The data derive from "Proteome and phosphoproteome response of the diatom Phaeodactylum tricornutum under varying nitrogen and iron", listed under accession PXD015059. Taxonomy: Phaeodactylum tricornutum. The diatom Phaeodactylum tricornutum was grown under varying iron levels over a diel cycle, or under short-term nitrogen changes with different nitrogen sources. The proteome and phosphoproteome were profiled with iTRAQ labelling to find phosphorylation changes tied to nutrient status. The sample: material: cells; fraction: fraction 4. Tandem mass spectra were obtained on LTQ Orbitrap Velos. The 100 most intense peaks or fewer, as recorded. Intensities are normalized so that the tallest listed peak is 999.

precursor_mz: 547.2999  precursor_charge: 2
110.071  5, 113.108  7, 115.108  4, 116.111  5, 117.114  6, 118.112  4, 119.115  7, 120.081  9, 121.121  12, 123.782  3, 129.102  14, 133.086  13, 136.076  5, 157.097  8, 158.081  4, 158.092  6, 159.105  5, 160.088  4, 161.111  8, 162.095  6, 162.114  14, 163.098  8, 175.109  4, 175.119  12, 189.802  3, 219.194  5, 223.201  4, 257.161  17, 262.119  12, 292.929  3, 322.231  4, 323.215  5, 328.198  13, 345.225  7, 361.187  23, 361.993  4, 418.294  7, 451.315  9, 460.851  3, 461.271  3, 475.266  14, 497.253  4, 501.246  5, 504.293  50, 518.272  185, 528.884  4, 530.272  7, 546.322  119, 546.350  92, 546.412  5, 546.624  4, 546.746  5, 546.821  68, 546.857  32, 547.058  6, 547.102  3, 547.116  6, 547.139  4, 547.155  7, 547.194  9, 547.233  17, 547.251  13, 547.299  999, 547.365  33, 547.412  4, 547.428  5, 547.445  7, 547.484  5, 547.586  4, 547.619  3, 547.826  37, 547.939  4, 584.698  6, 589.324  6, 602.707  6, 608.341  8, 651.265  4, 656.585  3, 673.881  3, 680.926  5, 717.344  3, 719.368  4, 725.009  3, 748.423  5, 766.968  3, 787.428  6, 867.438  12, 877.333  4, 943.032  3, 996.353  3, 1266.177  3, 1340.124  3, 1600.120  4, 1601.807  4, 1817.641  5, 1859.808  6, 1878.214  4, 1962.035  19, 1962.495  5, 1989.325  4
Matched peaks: -
Peptide candidates: unknown
Measured neutral mass: 1092.585 Da